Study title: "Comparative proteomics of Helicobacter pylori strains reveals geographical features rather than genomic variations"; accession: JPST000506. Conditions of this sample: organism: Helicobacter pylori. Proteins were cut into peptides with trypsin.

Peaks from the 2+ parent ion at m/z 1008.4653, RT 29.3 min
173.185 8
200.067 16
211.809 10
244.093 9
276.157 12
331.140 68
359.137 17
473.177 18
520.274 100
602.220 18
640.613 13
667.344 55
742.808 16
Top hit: (cam)-DWNEFEMGAVLFPFEK - 0.35
Ion assignments: y4 at 520.27 | a2 at 331.14 | y5 at 667.34 | b3 at 473.18 | b4 at 602.22 | b2 at 359.14 | y2 at 276.16 | int NE at 244.09